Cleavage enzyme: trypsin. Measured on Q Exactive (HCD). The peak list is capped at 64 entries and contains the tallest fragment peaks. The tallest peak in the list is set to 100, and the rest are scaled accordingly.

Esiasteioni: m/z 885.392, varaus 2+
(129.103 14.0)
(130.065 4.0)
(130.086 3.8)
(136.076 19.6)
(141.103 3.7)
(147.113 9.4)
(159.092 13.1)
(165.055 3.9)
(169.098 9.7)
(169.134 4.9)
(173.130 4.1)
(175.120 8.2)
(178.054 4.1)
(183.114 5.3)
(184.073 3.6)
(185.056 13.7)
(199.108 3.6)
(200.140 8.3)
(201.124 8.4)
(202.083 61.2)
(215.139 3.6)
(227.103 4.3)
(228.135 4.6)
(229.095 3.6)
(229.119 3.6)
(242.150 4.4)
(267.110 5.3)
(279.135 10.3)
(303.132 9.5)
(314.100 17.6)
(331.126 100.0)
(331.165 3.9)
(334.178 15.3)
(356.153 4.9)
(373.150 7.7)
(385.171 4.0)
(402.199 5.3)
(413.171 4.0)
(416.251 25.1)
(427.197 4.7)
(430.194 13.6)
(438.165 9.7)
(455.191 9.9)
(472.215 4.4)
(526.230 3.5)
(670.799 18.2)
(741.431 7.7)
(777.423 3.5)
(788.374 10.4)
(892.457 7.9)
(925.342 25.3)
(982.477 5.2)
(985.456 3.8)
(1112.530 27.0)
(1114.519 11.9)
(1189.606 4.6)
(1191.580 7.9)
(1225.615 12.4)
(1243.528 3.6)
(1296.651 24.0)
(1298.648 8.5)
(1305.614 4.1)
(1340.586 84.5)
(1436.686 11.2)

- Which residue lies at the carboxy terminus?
  Lysine, symbol K.

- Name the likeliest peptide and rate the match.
  1) SNEVPEEFC(cam)FDPATK	very strong, 99%

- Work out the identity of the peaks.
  [(331.13, "b3"), (1340.59, "y11"), (202.08, "b2"), (416.25, "y4"), (670.80, "y11²⁺"), (314.10, "b3-NH3"), (129.10, "y1-H2O"), (185.06, "b2-NH3"), (430.19, "b4"), (169.10, "int PA"), (303.13, "a3"), (147.11, "y1"), (201.12, "int EV-CO"), (402.20, "a4"), (227.10, "int PE"), (385.17, "int DPAT"), (413.17, "b4-NH3"), (130.09, "y1-NH3"), (985.46, "y8"), (141.10, "int PA-CO"), (229.12, "int EV"), (1243.53, "y10"), (184.07, "b2-H2O"), (199.11, "int PE-CO")]

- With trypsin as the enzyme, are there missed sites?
  Zero.